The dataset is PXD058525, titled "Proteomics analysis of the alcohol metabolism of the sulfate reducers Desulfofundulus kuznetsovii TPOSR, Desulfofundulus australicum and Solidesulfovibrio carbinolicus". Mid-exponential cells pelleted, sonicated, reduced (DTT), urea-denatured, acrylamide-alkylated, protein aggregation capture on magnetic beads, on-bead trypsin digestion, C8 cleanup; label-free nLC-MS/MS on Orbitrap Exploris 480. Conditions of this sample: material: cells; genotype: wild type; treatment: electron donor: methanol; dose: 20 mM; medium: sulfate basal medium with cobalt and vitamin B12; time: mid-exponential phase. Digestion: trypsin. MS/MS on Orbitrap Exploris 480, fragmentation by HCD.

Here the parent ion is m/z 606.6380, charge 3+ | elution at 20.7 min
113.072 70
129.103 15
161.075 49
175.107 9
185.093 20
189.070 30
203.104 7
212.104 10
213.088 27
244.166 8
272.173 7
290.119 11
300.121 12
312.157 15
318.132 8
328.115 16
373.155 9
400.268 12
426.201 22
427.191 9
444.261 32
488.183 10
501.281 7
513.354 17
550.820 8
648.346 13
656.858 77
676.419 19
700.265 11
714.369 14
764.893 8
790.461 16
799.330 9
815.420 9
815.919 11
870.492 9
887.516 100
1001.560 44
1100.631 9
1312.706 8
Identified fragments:
* 887.516 = y7
* 656.858 = y11^2
* 161.075 = a2
* 1001.560 = y8
* 444.261 = y7^2
* 189.070 = b2
* 213.088 = int. DP
* 426.201 = int. PDVN
* 185.093 = int. DP-CO
* 676.419 = y5
* 513.354 = y4
* 328.115 = int. DPD
* 790.461 = y6
* 129.103 = y1-H2O
* 312.157 = int. PDV
* 714.369 = y12^2
* 648.346 = y11-NH3^2
* 400.268 = y3
* 300.121 = int. TTD-H2O
* 290.119 = b3
* 700.265 = b7-H2O
* 815.919 = y14^2 iso1
* 212.104 = int. NP
* 488.183 = b5-H2O
* 815.420 = y14^2
* 870.492 = y7-NH3
* 799.330 = b8-H2O
* 175.107 = int. TT-CO
* 1100.631 = y9
* 373.155 = b4-H2O
* 1312.706 = y11
* 764.893 = y13^2
* 318.132 = int. TTD
* 244.166 = y2
* 550.820 = y9^2
* 501.281 = y8^2
* 203.104 = int. TT
Top candidate: GMTTDPDVNPNYIRPK 99%
Mods: none
Elemental formula: C78H124N22O26S
Calculated monoisotopic mass: 1816.8778 Da
Precursor mass error: +7.9 ppm
Explained intensity: 89%
Residues whose order the peaks leave open: G1-M2, P6-D7, P15-K16